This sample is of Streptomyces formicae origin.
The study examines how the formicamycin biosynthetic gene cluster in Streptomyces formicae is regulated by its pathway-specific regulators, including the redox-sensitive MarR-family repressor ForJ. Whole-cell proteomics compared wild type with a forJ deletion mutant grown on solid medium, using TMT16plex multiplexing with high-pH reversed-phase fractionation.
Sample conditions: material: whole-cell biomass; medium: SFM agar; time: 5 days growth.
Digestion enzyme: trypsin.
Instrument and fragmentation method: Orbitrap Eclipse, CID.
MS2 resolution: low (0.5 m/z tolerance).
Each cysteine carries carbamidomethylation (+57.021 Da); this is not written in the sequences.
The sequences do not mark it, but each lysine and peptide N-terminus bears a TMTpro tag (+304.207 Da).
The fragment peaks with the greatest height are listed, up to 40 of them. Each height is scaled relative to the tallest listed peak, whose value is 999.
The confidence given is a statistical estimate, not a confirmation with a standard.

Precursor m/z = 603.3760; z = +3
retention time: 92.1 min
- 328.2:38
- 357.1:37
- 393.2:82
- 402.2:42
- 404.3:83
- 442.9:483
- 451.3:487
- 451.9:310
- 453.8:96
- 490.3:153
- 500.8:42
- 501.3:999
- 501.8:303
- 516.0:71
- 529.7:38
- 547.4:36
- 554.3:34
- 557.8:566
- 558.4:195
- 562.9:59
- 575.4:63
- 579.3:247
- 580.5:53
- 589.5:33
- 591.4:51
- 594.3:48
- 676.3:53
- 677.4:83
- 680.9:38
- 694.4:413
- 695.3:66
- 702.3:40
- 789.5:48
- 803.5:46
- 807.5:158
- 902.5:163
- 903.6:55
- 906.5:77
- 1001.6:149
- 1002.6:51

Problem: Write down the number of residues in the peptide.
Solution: Residues: 11.

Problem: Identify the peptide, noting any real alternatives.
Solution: NGLLTVVLDQK
Conf.: almost certain, 99%

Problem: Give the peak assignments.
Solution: 451.3 [y1], 579.3 [y2], 694.4 [y3], 807.5 [y4], 404.3 [y4^2], 906.5 [y5], 453.8 [y5^2], 554.3 [y7^2], 589.5 [b3], 702.3 [b4], 803.5 [b5], 402.2 [b5^2], 902.5 [b6], 451.9 [b6^2], 1001.6 [b7], 501.3 [b7^2], 557.8 [b8^2], 676.3 [y3-H2O], 677.4 [y3-NH3], 789.5 [y4-H2O], 393.2 [b5-H2O^2], 442.9 [b6-H2O^2], 580.5 [y2 iso1], 903.6 [b6 iso1], 1002.6 [b7 iso1]

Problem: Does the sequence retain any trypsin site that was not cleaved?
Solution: Count: 0.